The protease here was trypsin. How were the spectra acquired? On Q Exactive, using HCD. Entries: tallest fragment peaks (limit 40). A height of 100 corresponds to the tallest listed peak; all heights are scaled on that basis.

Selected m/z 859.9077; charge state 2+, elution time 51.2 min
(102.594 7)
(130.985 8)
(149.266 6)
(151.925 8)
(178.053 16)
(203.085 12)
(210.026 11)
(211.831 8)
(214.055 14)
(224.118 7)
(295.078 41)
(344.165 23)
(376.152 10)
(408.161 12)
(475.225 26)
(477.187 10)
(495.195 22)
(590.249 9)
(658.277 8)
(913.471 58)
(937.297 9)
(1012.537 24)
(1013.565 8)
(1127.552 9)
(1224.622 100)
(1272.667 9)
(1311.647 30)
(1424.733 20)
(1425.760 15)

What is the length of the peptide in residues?
15 amino acid residues.

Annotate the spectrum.
b2: 295.078
b3-CH4SO: 344.165
b3: 408.161
y4: 475.225
b4-H2O: 477.187
b4: 495.195
y5: 590.249
y8: 913.471
y9: 1012.537
y10: 1127.552
y11: 1224.622
y12: 1311.647
y13: 1424.733

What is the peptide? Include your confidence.
M(ox)M(ox)LSPDVPLLDGNER - 99%

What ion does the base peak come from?
The identity of the m/z 1224.622 peak is y11: the last 11 residues (PDVPLLDGNER), charge 1+.

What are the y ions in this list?
y4, y5, y8, y9, y10, y11, y12 and y13.